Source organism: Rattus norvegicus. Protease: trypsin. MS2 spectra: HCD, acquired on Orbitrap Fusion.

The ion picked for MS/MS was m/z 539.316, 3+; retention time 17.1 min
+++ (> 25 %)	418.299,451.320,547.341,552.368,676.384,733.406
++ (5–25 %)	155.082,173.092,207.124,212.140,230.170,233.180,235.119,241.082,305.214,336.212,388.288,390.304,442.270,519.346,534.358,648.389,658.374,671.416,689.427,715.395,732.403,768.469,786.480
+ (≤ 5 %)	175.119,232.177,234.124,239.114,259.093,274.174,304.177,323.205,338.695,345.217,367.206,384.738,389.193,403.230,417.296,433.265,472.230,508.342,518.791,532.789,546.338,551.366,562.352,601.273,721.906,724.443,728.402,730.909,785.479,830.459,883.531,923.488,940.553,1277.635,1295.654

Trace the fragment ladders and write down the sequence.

Precursor m/z = 539.316, charge = 3+, neutral mass = 1614.926 Da.

y series | from C-terminus | start H2O + H+ (19.018):
y1 451.320: +432.302 = K(+304.21)
y2 552.368: +101.048 = T
y3 689.427: +137.059 = H
y4 786.480: +97.053 = P
y5 883.531: +97.051 = P
y6 940.553: +57.022 = G
Remaining mass between the last y ion and MH+: 675.38 = a gap, not read here

The b series goes from the N-terminus, and its starting value is a proton (1.007):
b1 418.299: +417.292 = L/I with the terminal +304.21
b2 547.341: +129.042 = E
b3 676.384: +129.043 = E
b4 733.406: +57.022 = G
b5 830.459: +97.053 = P

(tmtpro)-LEEGPPHTK(tmtpro) is the matched peptide, and its calculated mass is 1614.923 Da. The steps do not tell L from I, so the letters chosen there are not shown by the ladders.

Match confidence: 0.99
Ions assigned: 451.320 -> y1+, 552.368 -> y2+, 689.427 -> y3+, 345.217 -> y3++, 786.480 -> y4+, 883.531 -> y5+, 442.270 -> y5++, 940.553 -> y6+, 418.299 -> b1+, 547.341 -> b2+, 676.384 -> b3+, 733.406 -> b4+, 830.459 -> b5+, 532.789 -> b7++, 534.358 -> y2-H2O+, 671.416 -> y3-H2O+, 336.212 -> y3-H2O++, 768.469 -> y4-H2O+, 384.738 -> y4-H2O++, 433.265 -> y5-H2O++, 658.374 -> b3-H2O+, 715.395 -> b4-H2O+, 390.304 -> a1+, 519.346 -> a2+, 648.389 -> a3+, 155.082 -> internal GP, 207.124 -> internal PH-CO, 235.119 -> internal PH, 239.114 -> internal HT, 241.082 -> internal EE-H2O, 259.093 -> internal EE, 389.193 -> internal GPPH, 305.214 -> cleaved tag